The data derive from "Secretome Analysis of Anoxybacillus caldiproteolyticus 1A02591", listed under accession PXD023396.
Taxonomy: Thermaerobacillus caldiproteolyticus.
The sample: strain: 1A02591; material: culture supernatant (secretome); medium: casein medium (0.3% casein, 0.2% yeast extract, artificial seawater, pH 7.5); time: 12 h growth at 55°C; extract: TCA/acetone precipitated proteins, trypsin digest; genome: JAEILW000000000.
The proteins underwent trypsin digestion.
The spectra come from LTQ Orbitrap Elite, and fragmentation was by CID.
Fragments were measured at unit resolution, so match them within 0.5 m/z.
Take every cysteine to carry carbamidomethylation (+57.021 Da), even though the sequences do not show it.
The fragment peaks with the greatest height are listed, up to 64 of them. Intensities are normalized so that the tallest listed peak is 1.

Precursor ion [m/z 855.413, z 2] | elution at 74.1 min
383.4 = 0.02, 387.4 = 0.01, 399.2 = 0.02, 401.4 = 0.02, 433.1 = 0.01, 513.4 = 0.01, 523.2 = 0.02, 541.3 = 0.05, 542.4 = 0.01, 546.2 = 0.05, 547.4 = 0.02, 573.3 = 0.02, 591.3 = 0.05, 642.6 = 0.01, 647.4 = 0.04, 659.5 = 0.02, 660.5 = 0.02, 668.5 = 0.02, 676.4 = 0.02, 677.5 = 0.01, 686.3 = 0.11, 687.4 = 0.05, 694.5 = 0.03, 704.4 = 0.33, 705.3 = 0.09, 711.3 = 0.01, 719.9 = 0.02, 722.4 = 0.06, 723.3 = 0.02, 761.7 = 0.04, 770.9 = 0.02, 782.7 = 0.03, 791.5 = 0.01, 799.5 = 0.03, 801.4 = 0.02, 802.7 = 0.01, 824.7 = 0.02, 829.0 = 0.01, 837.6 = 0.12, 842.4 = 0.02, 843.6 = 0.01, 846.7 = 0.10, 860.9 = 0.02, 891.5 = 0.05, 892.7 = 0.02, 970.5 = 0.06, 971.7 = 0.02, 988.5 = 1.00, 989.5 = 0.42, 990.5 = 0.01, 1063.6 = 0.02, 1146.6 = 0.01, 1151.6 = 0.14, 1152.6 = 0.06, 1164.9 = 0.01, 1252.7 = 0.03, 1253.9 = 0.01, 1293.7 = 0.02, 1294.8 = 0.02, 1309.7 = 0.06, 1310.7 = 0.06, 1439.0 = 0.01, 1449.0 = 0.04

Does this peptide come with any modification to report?
No.

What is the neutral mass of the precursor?
Neutral mass: 1708.811 Da; formula: (m/z − 1.00728) × 2.

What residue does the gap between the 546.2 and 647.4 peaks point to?
For a gap of 101.2, the match is threonine (T), with residue mass 101.0.

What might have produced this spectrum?
IGTEGTYPPFTFHDK [99%]

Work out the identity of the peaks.
399.2 -> y3, 541.3 -> b6-18, 542.4 -> b6-18+i, 546.2 -> y4, 547.4 -> y4+i, 647.4 -> y5, 694.5 -> a7, 704.4 -> b7-18, 705.3 -> b7-18+i, 719.9 -> y12^2, 722.4 -> b7, 723.3 -> b7+i, 846.7 -> prec-18^2, 891.5 -> y7, 970.5 -> y8-18, 988.5 -> y8, 989.5 -> y8+i, 1151.6 -> y9, 1152.6 -> y9+i, 1252.7 -> y10, 1309.7 -> y11, 1310.7 -> y11+i

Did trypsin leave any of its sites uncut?
No.

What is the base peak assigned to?
m/z 988.5 corresponds to y8, i.e. the last 8 residues (PPFTFHDK), charge 1+.